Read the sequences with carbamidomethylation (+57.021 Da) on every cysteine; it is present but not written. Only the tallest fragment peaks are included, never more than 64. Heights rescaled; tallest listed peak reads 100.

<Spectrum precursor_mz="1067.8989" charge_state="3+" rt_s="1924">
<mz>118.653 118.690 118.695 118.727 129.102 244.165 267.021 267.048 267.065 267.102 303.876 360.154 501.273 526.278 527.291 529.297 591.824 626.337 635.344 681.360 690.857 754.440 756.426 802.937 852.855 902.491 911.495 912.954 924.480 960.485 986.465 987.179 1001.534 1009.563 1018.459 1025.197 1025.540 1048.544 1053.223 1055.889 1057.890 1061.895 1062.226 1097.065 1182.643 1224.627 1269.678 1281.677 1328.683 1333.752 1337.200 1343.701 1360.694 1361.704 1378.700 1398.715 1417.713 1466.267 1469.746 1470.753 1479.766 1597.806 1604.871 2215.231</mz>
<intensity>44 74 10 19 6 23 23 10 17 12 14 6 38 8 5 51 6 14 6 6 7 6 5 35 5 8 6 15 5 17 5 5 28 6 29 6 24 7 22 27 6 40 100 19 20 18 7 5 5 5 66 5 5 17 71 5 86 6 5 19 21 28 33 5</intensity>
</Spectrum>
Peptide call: RLQESPSLSALSEAQPSSPARPSAPKPSTPK
Confidence: good
Other possibilities: none
Modifications: none
Chemical formula: C137H229N41O47
Calculated mass: 3200.6790 Da
Error: -1.3 ppm
Source protein: Striated muscle preferentially expressed protein kinase (SPEG, Q15772)
Protein positions: 2160-2190
Species: Homo sapiens
Order not shown by the fragments: R1-E4, S5-L8, S9-L11, P16-S18, P19-R21, P22-A24, P25-K26, P27-T29, P30-K31
Marked peaks:
244.165  y2
529.297  y5
754.440  y7
1009.563  y10
1333.752  y13
1604.871  y16
802.937  y16^2
902.491  y18^2
527.291  b4
911.495  b8
1182.643  b11
591.824  b11^2
1269.678  b12
635.344  b12^2
1398.715  b13
1469.746  b14
1597.806  b15
1097.065  b21^2
1224.627  b24^2
1337.200  b26^2
1479.766  b29^2
129.102  y1-H2O
1001.534  y20-H2O^2
526.278  b10-H2O^2
626.337  b12-H2O^2
690.857  b13-H2O^2
1328.683  b26-NH3^2
1470.753  b29-H2O^2
1061.895  precursor-H2O^3
1062.226  precursor-NH3^3

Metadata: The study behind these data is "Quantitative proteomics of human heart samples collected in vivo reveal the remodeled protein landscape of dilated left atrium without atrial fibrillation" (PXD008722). This sample is of Homo sapiens origin. Proteolysis: trypsin. Spectra were acquired by HCD fragmentation; the instrument was Q Exactive.